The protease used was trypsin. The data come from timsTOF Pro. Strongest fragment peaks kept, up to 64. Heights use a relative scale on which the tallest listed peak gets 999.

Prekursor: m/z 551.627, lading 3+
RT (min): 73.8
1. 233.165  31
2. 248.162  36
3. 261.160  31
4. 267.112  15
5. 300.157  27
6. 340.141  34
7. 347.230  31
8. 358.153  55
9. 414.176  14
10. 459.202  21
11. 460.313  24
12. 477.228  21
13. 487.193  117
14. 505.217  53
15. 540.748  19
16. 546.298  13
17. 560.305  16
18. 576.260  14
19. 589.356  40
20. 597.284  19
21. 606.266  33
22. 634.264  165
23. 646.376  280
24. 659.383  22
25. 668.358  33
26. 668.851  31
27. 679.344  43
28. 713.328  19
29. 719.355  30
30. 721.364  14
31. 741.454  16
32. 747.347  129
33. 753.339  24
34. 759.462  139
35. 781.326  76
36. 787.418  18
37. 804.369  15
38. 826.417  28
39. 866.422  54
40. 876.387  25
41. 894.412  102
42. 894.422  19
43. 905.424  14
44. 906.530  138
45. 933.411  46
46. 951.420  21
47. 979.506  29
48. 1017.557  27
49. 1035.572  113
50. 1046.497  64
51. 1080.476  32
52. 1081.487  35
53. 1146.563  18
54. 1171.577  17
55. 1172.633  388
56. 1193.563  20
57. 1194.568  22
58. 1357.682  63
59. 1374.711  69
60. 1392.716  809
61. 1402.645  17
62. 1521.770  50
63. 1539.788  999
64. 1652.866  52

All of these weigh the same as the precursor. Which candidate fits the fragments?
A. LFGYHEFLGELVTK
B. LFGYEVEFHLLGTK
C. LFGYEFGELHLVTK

A fits best.

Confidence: 0.99
Matched peaks: 233.165 -> a2+; 248.162 -> y2+; 261.160 -> b2+; 300.157 -> internal-LGE; 347.230 -> y3+; 358.153 -> internal-GYH; 414.176 -> internal-HEF; 460.313 -> y4+; 487.193 -> internal-GYHE; 505.217 -> internal-FGYH; 589.356 -> y5+; 597.284 -> b10++; 646.376 -> y6+; 668.358 -> y11++; 719.355 -> a6+; 741.454 -> y7-H2O+; 747.347 -> b6+; 759.462 -> y7+; 866.422 -> a7+; 894.412 -> b7+; 906.530 -> y8+; 1017.557 -> y9-H2O+; 1035.572 -> y9+; 1172.633 -> y10+; 1193.563 -> b10+; 1194.568 -> b10+ M+1; 1374.711 -> y12-H2O+; 1392.716 -> y12+; 1521.770 -> y13-H2O+; 1539.788 -> y13+; 1652.866 -> prec+